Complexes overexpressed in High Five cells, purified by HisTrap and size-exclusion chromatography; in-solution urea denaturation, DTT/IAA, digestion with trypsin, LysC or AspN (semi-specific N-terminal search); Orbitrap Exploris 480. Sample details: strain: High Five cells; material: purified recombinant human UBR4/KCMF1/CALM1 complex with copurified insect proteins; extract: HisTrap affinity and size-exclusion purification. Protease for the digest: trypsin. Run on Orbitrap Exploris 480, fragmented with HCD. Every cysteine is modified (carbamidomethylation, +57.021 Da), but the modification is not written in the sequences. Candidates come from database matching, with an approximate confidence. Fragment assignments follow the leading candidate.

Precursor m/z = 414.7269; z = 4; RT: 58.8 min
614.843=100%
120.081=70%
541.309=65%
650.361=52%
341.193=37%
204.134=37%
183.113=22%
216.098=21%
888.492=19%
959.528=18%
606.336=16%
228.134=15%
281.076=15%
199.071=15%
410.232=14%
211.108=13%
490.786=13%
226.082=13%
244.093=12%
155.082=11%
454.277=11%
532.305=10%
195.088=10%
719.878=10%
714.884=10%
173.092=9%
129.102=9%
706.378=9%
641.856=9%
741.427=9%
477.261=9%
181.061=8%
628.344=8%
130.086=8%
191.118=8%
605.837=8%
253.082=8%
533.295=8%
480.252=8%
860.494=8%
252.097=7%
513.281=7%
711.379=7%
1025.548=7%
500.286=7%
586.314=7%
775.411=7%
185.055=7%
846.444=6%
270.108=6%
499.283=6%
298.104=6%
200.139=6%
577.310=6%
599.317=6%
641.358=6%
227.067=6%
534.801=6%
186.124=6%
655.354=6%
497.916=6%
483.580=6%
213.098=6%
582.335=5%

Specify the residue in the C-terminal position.
The residue is lysine (K).

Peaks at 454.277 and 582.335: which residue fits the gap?
The spacing comes out at 128.058. That corresponds to glutamine (Q), residue mass 128.059.

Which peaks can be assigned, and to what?
120.081	immonium F
129.102	y1-H2O
130.086	y1-NH3
186.124	y2-H2O
195.088	internal HG
200.139	a2
204.134	y2
211.108	b2-NH3
216.098	internal NE-CO
226.082	internal NE-H2O
228.134	b2
244.093	internal NE
341.193	y3
410.232	y10^3+
454.277	y4
490.786	y8^2+
500.286	internal TRIE
532.305	y9-H2O^2+
541.309	y9^2+
582.335	y5
605.837	y10-H2O^2+
606.336	y10-NH3^2+
614.843	y10^2+
641.358	y11-H2O^2+
641.856	y11-H2O^2+ isotope
650.361	y11^2+
711.379	y6
714.884	y12^2+

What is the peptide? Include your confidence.
LNEAFTRIEQLHGK [99%]